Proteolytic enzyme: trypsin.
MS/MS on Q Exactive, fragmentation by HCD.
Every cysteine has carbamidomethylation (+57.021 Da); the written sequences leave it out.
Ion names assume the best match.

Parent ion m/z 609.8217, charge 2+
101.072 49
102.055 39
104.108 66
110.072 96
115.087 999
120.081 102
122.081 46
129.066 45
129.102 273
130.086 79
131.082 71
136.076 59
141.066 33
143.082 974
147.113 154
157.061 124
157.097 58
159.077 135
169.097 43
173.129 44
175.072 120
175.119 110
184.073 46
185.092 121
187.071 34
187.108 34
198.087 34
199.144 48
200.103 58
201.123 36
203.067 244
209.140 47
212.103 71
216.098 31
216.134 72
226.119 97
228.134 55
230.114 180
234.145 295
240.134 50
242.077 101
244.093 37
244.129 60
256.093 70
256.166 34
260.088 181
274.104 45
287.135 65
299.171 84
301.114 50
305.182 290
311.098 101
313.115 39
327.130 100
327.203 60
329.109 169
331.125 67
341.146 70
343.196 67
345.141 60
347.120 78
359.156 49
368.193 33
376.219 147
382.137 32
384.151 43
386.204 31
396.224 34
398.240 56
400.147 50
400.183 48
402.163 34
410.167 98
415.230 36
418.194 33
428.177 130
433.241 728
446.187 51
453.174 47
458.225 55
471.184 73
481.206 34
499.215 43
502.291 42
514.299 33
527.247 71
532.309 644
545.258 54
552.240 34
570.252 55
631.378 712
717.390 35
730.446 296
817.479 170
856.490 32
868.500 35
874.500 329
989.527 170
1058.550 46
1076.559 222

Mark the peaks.
115.087 [a(2)] | 143.082 [b(2)] | 433.241 [y(5)] | 631.378 [y(7)] | 532.309 [y(6)] | 874.500 [y(10)] | 730.446 [y(8)] | 234.145 [y(2)] | 305.182 [y(3)] | 129.102 [y(1)-H2O] | 203.067 [internal SD] | 1076.559 [y(12)] | 260.088 [internal SDG] | 230.114 [b(3)] | 989.527 [y(11)] | 817.479 [y(9)] | 147.113 [y(1)] | 376.219 [y(4)] | 159.077 [internal AS] | 175.072 [internal SD-CO] | 242.077 [internal SDG-H2O] | 327.130 [b(4)-H2O] | 226.119 [internal GSV-H2O] | 299.171 [internal VGAA] | 130.086 [y(1)-NH3] | 347.120 [internal SDGS] | 471.184 [b(6)-H2O] | 216.134 [y(2)-H2O] | 131.082 [internal AS-CO] | 212.103 [b(3)-H2O] | 256.093 [internal ASD-H2O] | 331.125 [internal ASDG] | 343.196 [internal GSVV] | 287.135 [internal GAAS] | 327.203 [internal VVGA] | 244.129 [internal GSV] | 345.141 [b(4)] | 157.097 [internal VG] | 200.103 [internal GAA] | 228.134 [internal VGA] | 570.252 [b(7)-H2O] | 101.072 [internal GA-CO] | 359.156 [internal DGSV] | 199.144 [internal VV] | 1058.550 [y(12)-H2O] | 129.066 [internal GA] | 274.104 [internal ASD] | 384.151 [b(5)-H2O] | 169.097 [internal SV-H2O] | 415.230 [y(5)-H2O] | 402.163 [b(5)] | 256.166 [internal VVG] | 187.108 [internal SV] | 514.299 [y(6)-H2O] | 141.066 [internal AS-H2O] | 856.490 [y(10)-H2O]

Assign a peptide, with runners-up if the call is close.
AASDGSVVVGAASK (confidence 99%)